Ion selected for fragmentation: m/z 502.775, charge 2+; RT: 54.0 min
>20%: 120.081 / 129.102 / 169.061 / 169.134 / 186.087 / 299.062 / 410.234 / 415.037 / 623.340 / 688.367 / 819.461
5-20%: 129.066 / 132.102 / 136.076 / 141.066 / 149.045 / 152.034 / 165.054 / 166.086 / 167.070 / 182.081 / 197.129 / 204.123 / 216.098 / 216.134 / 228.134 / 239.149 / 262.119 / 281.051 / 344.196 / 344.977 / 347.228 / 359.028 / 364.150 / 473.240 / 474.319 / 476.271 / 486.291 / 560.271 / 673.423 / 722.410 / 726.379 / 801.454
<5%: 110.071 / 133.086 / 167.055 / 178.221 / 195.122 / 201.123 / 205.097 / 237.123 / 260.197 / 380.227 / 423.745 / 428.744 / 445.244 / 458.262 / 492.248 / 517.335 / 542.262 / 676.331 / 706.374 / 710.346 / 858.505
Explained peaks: 132.102: y(1), 260.197: y(2), 347.228: y(3), 476.271: y(4), 623.340: y(5), 722.410: y(6), 819.461: y(7), 410.234: y(7)^2, 186.087: b(2), 458.262: y(4)-H2O, 801.454: y(7)-H2O, 169.061: b(2)-NH3, 169.134: int PV-CO, 197.129: int PV, 216.134: int SK, 344.196: int PVF, 364.150: int FES, 473.240: int PVFE, 492.248: int FESK, 560.271: int PVFES, 688.367: int PVFESK, 120.081: imm(F)
Top hit: GQPVFESKL
How sure: 0.99
Alternative assignments: none in contention
Mods: none
Elemental formula: C46H73N11O14
Calculated mass: 1003.5338 Da
Bonds covered: 7 of 8
Protein match: GTPase IMAP family member 5 (GIMAP5, Q96F15)
Residues: 49-57
Residues whose order the peaks leave open: G1-Q2

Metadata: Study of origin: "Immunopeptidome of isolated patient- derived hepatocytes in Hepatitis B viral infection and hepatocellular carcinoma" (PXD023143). Species: Homo sapiens. Sample conditions: extract: HLA-I bound peptides (immunoprecipitation). There was no protease digestion in this experiment. Fragment spectra were generated by HCD and measured on Orbitrap Fusion Lumos.